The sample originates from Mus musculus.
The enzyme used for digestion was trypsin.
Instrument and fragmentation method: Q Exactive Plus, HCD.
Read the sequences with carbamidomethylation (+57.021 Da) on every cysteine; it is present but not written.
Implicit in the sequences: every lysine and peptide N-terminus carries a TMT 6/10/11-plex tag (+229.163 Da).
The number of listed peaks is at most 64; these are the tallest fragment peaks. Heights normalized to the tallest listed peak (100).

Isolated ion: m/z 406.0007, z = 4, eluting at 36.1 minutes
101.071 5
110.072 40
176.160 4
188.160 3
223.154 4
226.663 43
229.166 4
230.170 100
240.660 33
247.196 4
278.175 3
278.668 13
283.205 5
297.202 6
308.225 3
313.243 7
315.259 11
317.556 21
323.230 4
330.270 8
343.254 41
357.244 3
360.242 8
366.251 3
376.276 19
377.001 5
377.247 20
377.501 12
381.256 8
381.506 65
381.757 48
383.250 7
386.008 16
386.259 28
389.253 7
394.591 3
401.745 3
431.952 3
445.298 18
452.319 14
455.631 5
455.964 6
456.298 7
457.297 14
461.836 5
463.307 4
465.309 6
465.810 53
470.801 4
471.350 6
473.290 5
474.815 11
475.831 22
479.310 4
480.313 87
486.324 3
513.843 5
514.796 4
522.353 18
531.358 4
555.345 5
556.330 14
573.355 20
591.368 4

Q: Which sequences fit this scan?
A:
1. LHLKQS(+79.97)K (0.99)

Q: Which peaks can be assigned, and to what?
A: 230.170 (cleaved tag) | 480.313 (b2) | 381.506 (parent-H3PO4(4+)) | 465.810 (y4-H3PO4(2+)) | 381.757 (parent-H3PO4(4+) 13C) | 343.254 (b1) | 110.072 (imm H) | 240.660 (b2(2+)) | 475.831 (b4(2+)) | 317.556 (b4(3+)) | 573.355 (y3-H3PO4) | 376.276 (y1) | 445.298 (y2-H3PO4) | 522.353 (y5-H3PO4(2+)) | 452.319 (a2) | 315.259 (a1) | 360.242 (b5(3+)) | 471.350 (internal LK) | 297.202 (b3(2+)) | 101.071 (imm Q) | 514.796 (y4(2+)) | 223.154 (y2-H3PO4(2+)) | 401.745 (parent-NH3(4+)) | 486.324 (internal KQ)

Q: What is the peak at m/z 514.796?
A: m/z: 514.796 | Ion: y4(2+) | Description: the last 4 residues (KQSK), charge 2+

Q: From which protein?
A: G protein-regulated inducer of neurite outgrowth 3 (Gprin3, Q8BWS5), residues 660 to 666.